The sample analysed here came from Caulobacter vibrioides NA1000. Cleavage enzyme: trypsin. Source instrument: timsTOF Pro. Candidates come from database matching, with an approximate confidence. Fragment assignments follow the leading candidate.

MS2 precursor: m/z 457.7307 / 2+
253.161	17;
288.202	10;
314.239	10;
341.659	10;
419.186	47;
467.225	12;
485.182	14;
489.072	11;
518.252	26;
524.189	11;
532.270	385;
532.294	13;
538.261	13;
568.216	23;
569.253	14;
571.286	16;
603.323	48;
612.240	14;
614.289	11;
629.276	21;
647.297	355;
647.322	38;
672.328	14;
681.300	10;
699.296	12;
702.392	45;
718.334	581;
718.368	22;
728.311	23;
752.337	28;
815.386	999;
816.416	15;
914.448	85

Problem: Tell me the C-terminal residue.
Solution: Glutamate (E).

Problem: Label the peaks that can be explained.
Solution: y3+ at 419.186; y4+ at 532.270; y5+ at 647.297; y6+ at 718.334; y7+ at 815.386; p+ at 914.448

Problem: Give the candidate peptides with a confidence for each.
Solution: VPADLRDE
Chance of being right: 0.99
Could also be: nothing close

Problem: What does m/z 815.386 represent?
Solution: That peak, m/z 815.386, is y7+: the last 7 residues (PADLRDE), charge 1+.

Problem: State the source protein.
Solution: ATP-dependent protease ATPase subunit HslU (hslU, B8GW06), residues 40 to 47.

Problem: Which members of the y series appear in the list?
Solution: y3, y4, y5, y6 and y7.

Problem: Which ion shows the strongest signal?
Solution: That's y7+ at m/z 815.386, in other words the last 7 residues (PADLRDE), charge 1+.